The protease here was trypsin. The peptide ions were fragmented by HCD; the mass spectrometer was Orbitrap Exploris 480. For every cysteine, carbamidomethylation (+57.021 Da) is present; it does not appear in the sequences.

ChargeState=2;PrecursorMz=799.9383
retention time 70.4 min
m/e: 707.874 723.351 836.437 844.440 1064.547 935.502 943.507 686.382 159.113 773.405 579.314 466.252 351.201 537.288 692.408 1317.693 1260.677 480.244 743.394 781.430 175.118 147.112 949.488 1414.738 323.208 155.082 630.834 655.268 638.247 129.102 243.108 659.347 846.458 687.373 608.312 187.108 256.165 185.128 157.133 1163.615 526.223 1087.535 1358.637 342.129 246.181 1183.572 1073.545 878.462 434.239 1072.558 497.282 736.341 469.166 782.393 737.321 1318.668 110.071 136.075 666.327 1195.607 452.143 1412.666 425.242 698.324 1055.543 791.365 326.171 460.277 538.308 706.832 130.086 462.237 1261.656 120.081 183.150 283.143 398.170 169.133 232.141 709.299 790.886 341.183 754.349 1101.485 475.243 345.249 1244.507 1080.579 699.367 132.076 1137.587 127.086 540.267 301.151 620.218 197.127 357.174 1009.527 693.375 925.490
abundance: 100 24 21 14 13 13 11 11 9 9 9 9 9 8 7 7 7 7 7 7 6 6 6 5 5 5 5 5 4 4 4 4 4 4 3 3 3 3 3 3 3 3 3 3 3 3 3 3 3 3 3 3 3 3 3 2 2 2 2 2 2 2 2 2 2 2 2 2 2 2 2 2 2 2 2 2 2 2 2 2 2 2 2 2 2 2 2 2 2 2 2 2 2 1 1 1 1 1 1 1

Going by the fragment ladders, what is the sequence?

A neutral mass of 1597.862 Da follows from the precursor at m/z 799.9383 with charge 2+.

With water plus a proton (19.018) as the starting point, the y ladder from the C-terminus reads:
y1 175.118: +156.100 = R
y2 232.141: +57.023 = G
y4 466.252: +234.111 = a gap consistent with A + Y, or F + S, or H + P
y5 537.288: +71.036 = A
y6 666.327: +129.039 = E
y7 723.351: +57.024 = G
y8 836.437: +113.086 = L/I
y9 935.502: +99.065 = V
y10 1064.547: +129.045 = E
y11 1163.615: +99.068 = V
y12 1260.677: +97.062 = P
y13 1317.693: +57.016 = G
y14 1414.738: +97.045 = P
Delta mass, final y ion to intact peptide (MH+): 184.13 = a gap consistent with A + L/I

Sequence with mass gaps: (184.13 Da)PGPVEVLGEA(234.111 Da)GR. L is written for L/I.

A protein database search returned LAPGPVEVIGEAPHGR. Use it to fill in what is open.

The gap of 184.13 is LA, calculated 184.121.
The gap of 234.111 is PH, calculated 234.112.
Peptide mass: 1597.858 Da (calculated).

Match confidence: 0.99
Peak assignments:
H immonium 110.07
int PG-CO 127.09
int PG 155.08
a2 157.13
int PV-CO 169.13
y1 175.12
b2 185.13
int PV 197.13
y2 232.14
int PVE 326.17
int PGPV 351.20
int PVEV 425.24
y4 466.25
int PGPVE 480.24
y5 537.29
int PGPVEV 579.31
y12^2+ 630.83
y13^2+ 659.35
y6 666.33
y14-NH3^2+ 699.37
y14^2+ 707.87
y7 723.35
y15^2+ 743.39
y8 836.44
y9 935.50
y10 1064.55
y11 1163.62
y12 1260.68
y13 1317.69
y14 1414.74